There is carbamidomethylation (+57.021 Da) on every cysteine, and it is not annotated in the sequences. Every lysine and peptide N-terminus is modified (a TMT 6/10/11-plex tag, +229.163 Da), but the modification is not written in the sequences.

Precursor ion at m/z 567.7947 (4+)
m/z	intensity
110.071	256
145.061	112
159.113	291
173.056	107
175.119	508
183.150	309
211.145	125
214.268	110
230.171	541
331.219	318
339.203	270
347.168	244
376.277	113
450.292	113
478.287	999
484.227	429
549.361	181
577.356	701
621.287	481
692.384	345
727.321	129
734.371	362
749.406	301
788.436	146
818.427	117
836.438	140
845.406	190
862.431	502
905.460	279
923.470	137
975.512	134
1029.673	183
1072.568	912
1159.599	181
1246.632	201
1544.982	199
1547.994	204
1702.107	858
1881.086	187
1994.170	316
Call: TFVN[+0.9840]GSSVSSPIQLHHGDR
Probability: 99%
Precursor mass error: -0.0 ppm | Explained intensity: 78% | Protein match: Kinesin-like protein KIF13B (KIF13B, Q9NQT8) | Observed mass: 2267.150 Da | Residues the ladder does not order: G17-D18
What each peak is: 175.119 is y1 | 347.168 is y3 | 484.227 is y4 | 621.287 is y5 | 734.371 is y6 | 862.431 is y7 | 975.512 is y8 | 1072.568 is y9 | 1159.599 is y10 | 1246.632 is y11 | 331.219 is b1 | 478.287 is b2 | 577.356 is b3 | 692.384 is b4 | 749.406 is b5 | 836.438 is b6 | 923.470 is b7 | 845.406 is y7-NH3 | 818.427 is b6-H2O | 905.460 is b7-H2O | 450.292 is a2 | 549.361 is a3 | 145.061 is int GS | 173.056 is int N[+0.9840]G | 183.150 is int PI-CO | 211.145 is int PI | 339.203 is int PIQ | 110.071 is H immonium | 230.171 is whole tag

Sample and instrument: This sample is of Homo sapiens origin. Experimental condition: strain: iPSC line with NKX2-1 GFP and SFTPC tdTomato reporters; material: iPSC-derived alveolar epithelial type 2 cells; genotype: doxycycline-inducible KRAS G12D in AAVS1; extract: whole proteome; tmt mix: doxycycline vs vehicle. Digest: trypsin. Note that the instrument was Q Exactive HF-X. Peaks come from MaxQuant's processed lists, in which most multiply charged fragments are given as 1+.